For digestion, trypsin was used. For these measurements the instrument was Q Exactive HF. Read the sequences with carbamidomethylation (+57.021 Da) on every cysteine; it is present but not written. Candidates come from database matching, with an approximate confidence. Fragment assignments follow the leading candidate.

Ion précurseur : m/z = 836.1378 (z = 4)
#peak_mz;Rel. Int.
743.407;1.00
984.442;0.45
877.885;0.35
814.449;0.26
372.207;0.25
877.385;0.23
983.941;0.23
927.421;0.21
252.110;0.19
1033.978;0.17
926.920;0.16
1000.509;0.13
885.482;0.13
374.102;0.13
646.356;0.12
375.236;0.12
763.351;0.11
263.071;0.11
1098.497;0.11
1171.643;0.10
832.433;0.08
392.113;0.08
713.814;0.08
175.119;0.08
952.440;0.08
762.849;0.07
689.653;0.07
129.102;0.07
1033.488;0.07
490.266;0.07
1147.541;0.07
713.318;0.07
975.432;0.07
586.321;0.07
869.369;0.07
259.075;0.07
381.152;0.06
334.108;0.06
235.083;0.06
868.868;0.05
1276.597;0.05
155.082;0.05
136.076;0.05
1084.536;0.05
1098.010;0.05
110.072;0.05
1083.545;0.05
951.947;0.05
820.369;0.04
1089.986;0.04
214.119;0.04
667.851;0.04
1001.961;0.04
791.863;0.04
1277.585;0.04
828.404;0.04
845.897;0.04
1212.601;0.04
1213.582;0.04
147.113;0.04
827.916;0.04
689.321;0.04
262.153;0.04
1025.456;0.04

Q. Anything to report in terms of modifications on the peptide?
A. Yes; oxidation on M6 and oxidation on M21.

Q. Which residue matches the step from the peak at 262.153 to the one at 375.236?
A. The residue matching the gap of 113.083 is leucine or isoleucine (L/I), residue mass 113.084.

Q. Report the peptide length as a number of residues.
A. 31 amino acid residues.

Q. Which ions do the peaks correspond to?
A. 175.119 [y1], 262.153 [y2], 375.236 [y3], 490.266 [y4], 646.356 [y6], 743.407 [y7], 372.207 [y7++], 814.449 [y8], 885.482 [y9], 1000.509 [y10], 1147.541 [y11], 1276.597 [y12], 252.110 [b2], 381.152 [b3], 713.318 [b12++], 762.849 [b13++], 877.385 [b16++], 926.920 [b17++], 983.941 [b18++], 1033.488 [b19++], 689.321 [b19+++], 1083.545 [y11-CH4SO], 1212.601 [y24-H2O++], 235.083 [b2-NH3], 868.868 [b16-NH3++], 975.432 [b18-NH3++], 155.082 [internal PG], 214.119 [internal VN], 263.071 [internal M[Oxidation]D], 334.108 [internal M[Oxidation]DA], 374.102 [internal EM[Oxidation]D-H2O], 392.113 [internal EM[Oxidation]D], 110.072 [Imm-H], 689.653 [b19+++ 13C], 713.814 [b12++ 13C], 763.351 [b13++ 13C], 869.369 [b16-NH3++ 13C], 877.885 [b16++ 13C], 927.421 [b17++ 13C], 984.442 [b18++ 13C]

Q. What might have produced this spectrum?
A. NHEEEM[Oxidation]NALRGQVGGDVNVEM[Oxidation]DAAPGVDLSR (near certain)

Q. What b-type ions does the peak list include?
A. b2, b3, b12, b13, b16, b17, b18 and b19.

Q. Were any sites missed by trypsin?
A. 1, namely after R10.

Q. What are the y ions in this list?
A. y1, y2, y3, y4, y6, y7, y8, y9, y10, y11 and y12.

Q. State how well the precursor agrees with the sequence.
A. The calculated value is m/z 836.1335, and the resulting error is +5.2 ppm.